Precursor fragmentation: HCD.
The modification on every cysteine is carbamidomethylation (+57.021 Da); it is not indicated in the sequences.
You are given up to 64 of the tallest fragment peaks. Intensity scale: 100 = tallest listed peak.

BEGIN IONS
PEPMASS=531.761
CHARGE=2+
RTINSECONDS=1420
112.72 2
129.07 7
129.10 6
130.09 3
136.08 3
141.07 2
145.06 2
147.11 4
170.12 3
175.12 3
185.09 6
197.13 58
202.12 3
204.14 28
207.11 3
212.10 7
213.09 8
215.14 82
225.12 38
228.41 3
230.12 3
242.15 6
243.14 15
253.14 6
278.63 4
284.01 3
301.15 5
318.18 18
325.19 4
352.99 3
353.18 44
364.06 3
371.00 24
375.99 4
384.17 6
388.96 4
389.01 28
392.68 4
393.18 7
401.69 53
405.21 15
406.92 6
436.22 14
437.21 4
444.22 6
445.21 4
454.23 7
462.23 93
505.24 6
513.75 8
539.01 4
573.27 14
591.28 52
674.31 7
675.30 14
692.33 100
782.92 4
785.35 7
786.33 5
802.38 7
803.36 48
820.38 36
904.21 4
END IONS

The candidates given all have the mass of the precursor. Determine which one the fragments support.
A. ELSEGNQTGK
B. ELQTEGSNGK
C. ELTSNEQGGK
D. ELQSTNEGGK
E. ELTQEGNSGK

It is B, ELQTEGSNGK. Matched fragment ions of the b and y series: 4 for A, 9 for B, 5 for C, 5 for D and 7 for E.

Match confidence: 0.99
Fragment matches: 692.33 [y7]; 462.23 [y5]; 215.14 [a2]; 401.69 [y8-H2O^2]; 591.28 [y6]; 803.36 [y8-NH3]; 353.18 [b3-H2O]; 225.12 [b2-H2O]; 820.38 [y8]; 204.14 [y2]; 318.18 [y3]; 243.14 [b2]; 405.21 [y4]; 675.30 [y7-NH3]; 573.27 [y6-H2O]; 674.31 [y7-H2O]; 454.23 [b4-H2O]; 802.38 [y8-H2O]; 212.10 [int(QT-H2O)]; 129.10 [y1-H2O]; 444.22 [y5-H2O]; 242.15 [int(LQ)]; 301.15 [y3-NH3]; 445.21 [y5-NH3]; 147.11 [y1]; 202.12 [int(QT-CO)]; 230.12 [int(QT)]; 130.09 [y1-NH3]